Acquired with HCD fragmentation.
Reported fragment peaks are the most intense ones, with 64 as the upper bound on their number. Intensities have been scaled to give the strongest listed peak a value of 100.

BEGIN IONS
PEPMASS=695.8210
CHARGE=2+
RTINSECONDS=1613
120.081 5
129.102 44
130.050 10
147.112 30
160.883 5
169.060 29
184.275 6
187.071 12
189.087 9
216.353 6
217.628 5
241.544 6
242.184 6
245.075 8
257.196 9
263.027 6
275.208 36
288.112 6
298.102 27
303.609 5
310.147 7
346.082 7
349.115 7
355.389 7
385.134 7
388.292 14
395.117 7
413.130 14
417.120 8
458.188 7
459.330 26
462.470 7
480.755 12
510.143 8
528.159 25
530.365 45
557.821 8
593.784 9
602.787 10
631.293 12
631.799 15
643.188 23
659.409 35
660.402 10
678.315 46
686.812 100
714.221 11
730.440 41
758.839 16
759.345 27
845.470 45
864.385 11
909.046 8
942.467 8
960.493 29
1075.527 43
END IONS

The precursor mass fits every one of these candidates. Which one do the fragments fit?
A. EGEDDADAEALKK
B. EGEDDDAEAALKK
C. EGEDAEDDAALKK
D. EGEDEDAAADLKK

B (EGEDDDAEAALKK). Matched b and y ions by option: 12 for A, 14 for B, 11 for C and 9 for D.

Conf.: very high
Ions assigned: y1-H2O = 129.102 | y1 = 147.112 | b2-H2O = 169.060 | b2 = 187.071 | int LK = 242.184 | int ED = 245.075 | y2-H2O = 257.196 | y2 = 275.208 | b3-H2O = 298.102 | y3 = 388.292 | b4-H2O = 413.130 | y4 = 459.330 | y9 2+ = 480.755 | b5-H2O = 528.159 | y5 = 530.365 | y11-H2O 2+ = 593.784 | y11 2+ = 602.787 | y12 2+ = 631.293 | y12 2+ iso1 = 631.799 | b6-H2O = 643.188 | y6 = 659.409 | prec-H2O 2+ = 686.812 | b7-H2O = 714.221 | y7 = 730.440 | y8 = 845.470 | y9 = 960.493 | y10 = 1075.527